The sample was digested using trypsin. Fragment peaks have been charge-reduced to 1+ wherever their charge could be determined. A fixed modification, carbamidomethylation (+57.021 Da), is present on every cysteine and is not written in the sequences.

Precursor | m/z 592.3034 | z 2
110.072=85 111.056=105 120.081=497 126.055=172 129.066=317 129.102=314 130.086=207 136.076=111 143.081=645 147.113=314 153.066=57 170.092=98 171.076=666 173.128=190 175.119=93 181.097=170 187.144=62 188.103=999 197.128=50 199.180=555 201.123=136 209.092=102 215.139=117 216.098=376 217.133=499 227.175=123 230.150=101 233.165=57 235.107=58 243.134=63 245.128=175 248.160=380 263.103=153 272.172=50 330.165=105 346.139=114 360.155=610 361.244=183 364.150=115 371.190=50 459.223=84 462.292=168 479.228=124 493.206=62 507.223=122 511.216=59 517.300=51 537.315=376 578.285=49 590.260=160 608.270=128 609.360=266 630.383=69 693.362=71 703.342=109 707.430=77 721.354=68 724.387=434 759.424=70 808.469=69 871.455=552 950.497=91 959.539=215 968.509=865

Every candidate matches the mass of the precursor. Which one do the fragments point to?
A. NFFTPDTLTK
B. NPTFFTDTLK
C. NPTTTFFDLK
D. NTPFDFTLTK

D - NTPFDFTLTK.

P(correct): 99%
Annotated peaks: 120.081 imm. F | 129.102 y1-H2O | 130.086 y1-NH3 | 147.113 y1 | 188.103 a2 | 216.098 b2 | 230.150 y2-H2O | 248.160 y2 | 346.139 int. DFT-H2O | 360.155 int. PFD | 361.244 y3 | 364.150 int. DFT | 462.292 y4 | 507.223 int. PFDF | 511.216 int. FDFT | 608.270 int. PFDFT | 609.360 y5 | 721.354 int. PFDFTL | 724.387 y6 | 871.455 y7 | 950.497 y8-H2O | 968.509 y8